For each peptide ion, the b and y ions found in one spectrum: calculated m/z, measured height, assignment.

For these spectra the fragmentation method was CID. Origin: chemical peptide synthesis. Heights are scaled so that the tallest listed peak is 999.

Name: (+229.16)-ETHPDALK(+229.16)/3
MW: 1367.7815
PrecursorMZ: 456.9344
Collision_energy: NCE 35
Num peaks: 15
299.163 60 b3++
347.690 10 b4++
359.213 90 b1+
376.276 460 y1+
386.742 999 y5++
405.203 500 b5++
440.722 280 b6++
460.260 30 b2+
489.360 280 y2+
497.264 90 b7++
505.795 90 y7++
560.397 400 y3+
597.319 839 b3+
675.424 140 y4+
772.477 60 y5+

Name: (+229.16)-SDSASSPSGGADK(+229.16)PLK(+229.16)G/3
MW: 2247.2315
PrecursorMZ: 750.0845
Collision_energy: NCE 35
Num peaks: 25
317.202 40 b1+
432.229 519 b2+
433.297 200 y2+
500.850 200 y5++
519.261 80 b3+
546.381 40 y3+
558.363 40 y6++
590.298 120 b4+
593.882 40 y7++
622.392 80 y8++
643.434 679 y4+
677.330 160 b5+
742.945 160 y11++
764.362 200 b6+
786.461 80 y12++
803.410 400 b13++
829.978 120 y13++
909.012 80 y15++
948.447 40 b8+
966.526 120 y16++
1000.692 200 y5+
1062.490 40 b10+
1115.719 40 y6+
1133.527 40 b11+
1248.554 999 b12+

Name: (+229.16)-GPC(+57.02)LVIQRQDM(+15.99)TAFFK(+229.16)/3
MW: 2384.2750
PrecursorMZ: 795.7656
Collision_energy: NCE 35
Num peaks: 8
523.344 125 y2+
670.413 250 y3+
698.882 999 b10++
741.450 250 y4+
756.428 250 b5+
989.533 250 y6+
1005.511 125 b15++
1050.053 125 y15++

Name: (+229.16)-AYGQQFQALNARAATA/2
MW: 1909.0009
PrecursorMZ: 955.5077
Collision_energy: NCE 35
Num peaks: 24
301.207 62 b1+
464.271 62 b2+
521.292 31 b3+
560.315 31 y6+
649.351 94 b4+
674.358 62 y7+
777.409 125 b5+
787.442 62 y8+
789.423 125 b12++
805.408 62 y15++
824.941 187 b13++
858.479 125 y9+
860.460 62 b14++
910.984 999 b15++
924.478 468 b6+
986.538 62 y10+
1052.536 125 b7+
1123.573 94 b8+
1133.606 94 y11+
1236.657 94 b9+
1261.665 62 y12+
1350.700 31 b10+
1446.745 94 y14+
1609.808 94 y15+

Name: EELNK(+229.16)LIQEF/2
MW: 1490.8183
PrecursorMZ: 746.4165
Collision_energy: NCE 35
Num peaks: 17
295.129 20 y2+
372.177 20 b3+
423.187 70 y3+
478.784 10 b6++
535.326 30 b7++
536.271 70 y4+
599.356 90 b8++
617.374 20 y8++
649.356 70 y5+
663.877 999 b9++
681.895 10 y9++
843.477 50 b5+
956.561 50 b6+
1006.613 10 y6+
1069.646 200 b7+
1120.656 20 y7+
1197.704 50 b8+

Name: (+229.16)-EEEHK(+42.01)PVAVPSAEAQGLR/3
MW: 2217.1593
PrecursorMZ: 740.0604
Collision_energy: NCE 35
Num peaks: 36
345.224 10 y3+
359.213 20 b1+
377.682 20 b4++
462.735 400 b5++
464.746 60 y9++
473.283 30 y4+
488.255 40 b2+
511.261 30 b6++
514.280 10 y10++
544.320 30 y5+
560.795 180 b7++
596.314 669 b8++
617.298 50 b3+
645.848 869 b9++
647.859 190 y13++
673.363 30 y6+
694.375 30 b10++
732.912 40 y14++
744.400 10 y7+
754.357 70 b4+
773.409 10 b12++
801.442 20 y15++
831.432 30 y8+
837.930 30 b13++
865.963 30 y16++
924.462 330 b5+
928.485 999 y9+
930.484 40 y17++
965.989 20 b16++
1021.515 20 b6+
1022.531 40 b17++
1027.553 110 y10+
1098.590 110 y11+
1197.659 10 y12+
1290.689 30 b9+
1294.711 170 y13+

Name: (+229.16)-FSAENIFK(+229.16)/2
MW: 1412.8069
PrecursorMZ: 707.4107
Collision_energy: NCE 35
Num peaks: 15
375.739 20 y4++
376.276 589 y1+
377.239 509 b1+
464.271 360 b2+
523.344 999 y2+
535.308 270 b3+
636.428 440 y3+
664.350 859 b4+
750.471 719 y4+
778.393 679 b5+
879.514 370 y5+
891.477 649 b6+
950.551 310 y6+
1037.583 769 y7+
1038.546 809 b7+

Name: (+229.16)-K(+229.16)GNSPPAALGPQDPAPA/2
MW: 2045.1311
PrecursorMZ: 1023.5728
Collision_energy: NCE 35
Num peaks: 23
355.198 10 y4+
587.428 20 b1+
591.356 40 b8++
647.898 60 b9++
676.409 50 b10++
695.336 30 y7+
752.357 60 y8+
758.492 20 b3+
788.964 50 b12++
845.525 90 b4+
846.478 999 b13++
865.441 30 y9+
895.004 40 b14++
930.523 380 b15++
936.479 10 y10+
979.049 30 b16++
1110.667 50 b7+
1181.704 70 b8+
1201.621 40 y13+
1294.788 130 b9+
1351.810 70 b10+
1576.921 10 b12+
1691.948 40 b13+

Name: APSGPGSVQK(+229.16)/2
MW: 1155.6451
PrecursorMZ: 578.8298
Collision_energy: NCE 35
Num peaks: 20
256.129 20 b3+
313.151 100 b4+
374.232 10 y5++
376.276 360 y1+
410.203 20 b5+
422.758 609 y6++
451.269 360 y7++
467.225 150 b6+
494.785 220 y8++
504.334 999 y2+
543.311 609 y9++
554.257 170 b7+
603.403 350 y3+
653.325 150 b8+
690.435 210 y4+
747.456 130 y5+
781.384 70 b9+
844.509 310 y6+
901.530 180 y7+
988.562 200 y8+